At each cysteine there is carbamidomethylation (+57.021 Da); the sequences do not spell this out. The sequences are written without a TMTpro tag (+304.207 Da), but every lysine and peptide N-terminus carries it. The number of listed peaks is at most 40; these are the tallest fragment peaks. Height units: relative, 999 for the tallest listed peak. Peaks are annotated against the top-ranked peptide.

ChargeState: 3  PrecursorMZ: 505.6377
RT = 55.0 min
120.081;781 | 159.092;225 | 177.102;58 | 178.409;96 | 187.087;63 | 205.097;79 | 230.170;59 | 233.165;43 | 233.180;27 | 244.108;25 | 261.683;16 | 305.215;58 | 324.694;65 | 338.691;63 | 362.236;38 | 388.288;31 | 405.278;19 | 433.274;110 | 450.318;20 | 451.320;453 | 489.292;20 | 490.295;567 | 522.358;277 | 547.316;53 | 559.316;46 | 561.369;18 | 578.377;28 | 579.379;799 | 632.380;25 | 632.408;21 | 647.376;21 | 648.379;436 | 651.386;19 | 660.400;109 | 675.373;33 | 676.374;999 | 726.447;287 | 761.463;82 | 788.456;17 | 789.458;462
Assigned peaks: b4 at 676.374, y3 at 579.379, imm(F) at 120.081, b3 at 490.295, b5 at 789.458, y1 at 451.320, a4 at 648.379, y4 at 726.447, y2 at 522.358, imm(W) at 159.092, b2 at 433.274, a5 at 761.463, FG internal at 205.097, FG-CO internal at 177.102, tag ion at 305.215, b1 at 362.236, GW internal at 244.108, a2 at 405.278, y3-H2O at 561.369, y2²⁺ at 261.683
Peptide candidates:
1. GAGWLFGAK - 99%
Precursor mass error: +0.7 ppm; Backbone bonds with an ion: 8 of 8; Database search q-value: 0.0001; From protein: Serine/threonine-protein phosphatase 6 catalytic subunit (PPP6C, O00743); Organism: Homo sapiens; Neutral mass: 1513.891 Da; Residues whose order the peaks leave open: none

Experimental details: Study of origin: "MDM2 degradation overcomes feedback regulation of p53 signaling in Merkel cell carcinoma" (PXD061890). The sample material stems from Homo sapiens. Cells lysed in 8 M urea/EPPS, reduced (TCEP), alkylated (iodoacetamide), methanol-chloroform precipitated, trypsin digested, TMT labelled and fractionated; analysed on Orbitrap Fusion Lumos. The digestion used trypsin. Instrument: Orbitrap Fusion Lumos; fragmentation: HCD.